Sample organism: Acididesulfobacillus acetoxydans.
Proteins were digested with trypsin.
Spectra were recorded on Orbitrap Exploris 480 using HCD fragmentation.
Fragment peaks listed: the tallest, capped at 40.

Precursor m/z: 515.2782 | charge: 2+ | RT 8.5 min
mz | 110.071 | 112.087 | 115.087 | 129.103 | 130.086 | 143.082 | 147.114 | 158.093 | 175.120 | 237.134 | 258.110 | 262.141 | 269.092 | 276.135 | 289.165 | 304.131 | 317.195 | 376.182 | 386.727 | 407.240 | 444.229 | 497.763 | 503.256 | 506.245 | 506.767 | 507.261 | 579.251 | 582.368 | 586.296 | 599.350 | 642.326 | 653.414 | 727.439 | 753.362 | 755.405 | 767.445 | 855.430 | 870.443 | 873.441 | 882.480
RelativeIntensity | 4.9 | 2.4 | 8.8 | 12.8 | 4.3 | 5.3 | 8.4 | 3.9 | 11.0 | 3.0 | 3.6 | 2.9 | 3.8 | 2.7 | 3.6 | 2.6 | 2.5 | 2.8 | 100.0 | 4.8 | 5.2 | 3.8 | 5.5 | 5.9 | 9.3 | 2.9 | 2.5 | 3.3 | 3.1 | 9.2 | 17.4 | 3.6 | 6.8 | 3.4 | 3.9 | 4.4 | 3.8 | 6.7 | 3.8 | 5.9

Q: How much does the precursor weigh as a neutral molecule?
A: 1028.542 Da = 2 × (m/z − 1.00728).

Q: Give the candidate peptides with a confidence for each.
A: AADLRDVGGR - 0.99

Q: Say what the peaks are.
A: y1+ 175.120 | y3+ 289.165 | y5+ 503.256 | y7++ 386.727 | b2+ 143.082 | b3+ 258.110 | b6+ 642.326 | b9+ 855.430 | y1-NH3+ 158.093 | y7-NH3+ 755.405 | y8-NH3+ 870.443 | a2+ 115.087 | parent-NH3++ 506.767 | immonium R-NH3 112.087

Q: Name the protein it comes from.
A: Phosphoenolpyruvate-protein phosphotransferase (DEACI_0757, A0A8S0XV93), residues 122 to 131.

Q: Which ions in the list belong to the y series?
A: y1, y3, y5 and y7.

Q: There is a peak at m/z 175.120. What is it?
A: The peak at m/z 175.120 belongs to y1+, i.e. the last residue (R), charge 1+.

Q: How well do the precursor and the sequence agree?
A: Calculated m/z: 515.2754; error: +5.4 ppm.